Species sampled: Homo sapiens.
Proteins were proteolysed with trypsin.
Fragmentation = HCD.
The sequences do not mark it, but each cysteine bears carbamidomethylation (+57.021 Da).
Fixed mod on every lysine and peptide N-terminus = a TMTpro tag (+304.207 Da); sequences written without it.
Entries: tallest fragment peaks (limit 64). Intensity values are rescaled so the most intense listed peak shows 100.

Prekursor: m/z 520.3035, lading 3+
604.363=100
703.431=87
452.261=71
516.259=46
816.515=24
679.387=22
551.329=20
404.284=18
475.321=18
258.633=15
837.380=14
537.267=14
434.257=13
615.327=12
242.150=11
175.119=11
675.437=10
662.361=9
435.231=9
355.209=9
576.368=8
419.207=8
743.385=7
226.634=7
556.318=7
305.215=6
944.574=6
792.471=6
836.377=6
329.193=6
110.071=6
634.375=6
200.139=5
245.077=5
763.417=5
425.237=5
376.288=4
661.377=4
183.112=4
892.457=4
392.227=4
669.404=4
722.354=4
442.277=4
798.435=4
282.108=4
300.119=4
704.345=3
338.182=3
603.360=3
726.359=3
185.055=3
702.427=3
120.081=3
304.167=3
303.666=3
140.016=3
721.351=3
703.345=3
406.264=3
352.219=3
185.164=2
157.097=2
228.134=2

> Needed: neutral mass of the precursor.
From (m/z − 1.00728) × 3 we get 1557.889 Da.

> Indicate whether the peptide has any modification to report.
Yes. Mods: oxidation on M10.

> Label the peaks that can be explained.
m/z 175.119: y1 +R
m/z 419.207: y3 +PM(ox)
m/z 516.259: y4 +P
m/z 258.633: y4(2+)
m/z 615.327: y5 +V
m/z 743.385: y6 +Q
m/z 404.284: b1 +V
m/z 475.321: b2 +A
m/z 604.363: b3 +E
m/z 703.431: b4 +V
m/z 816.515: b5 +L
m/z 944.574: b6 +Q
m/z 355.209: y3-CH4SO
m/z 452.261: y4-CH4SO
m/z 226.634: y4-CH4SO(2+)
m/z 551.329: y5-CH4SO
m/z 679.387: y6-CH4SO
m/z 726.359: y6-NH3
m/z 792.471: y7-CH4SO
m/z 376.288: a1
m/z 576.368: a3
m/z 675.437: a4
m/z 200.139: QV-CO internal
m/z 228.134: QV internal
m/z 242.150: LQ internal
m/z 305.215: intact tag

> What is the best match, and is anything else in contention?
VAEVLQVPPM(ox)R - confident, 99%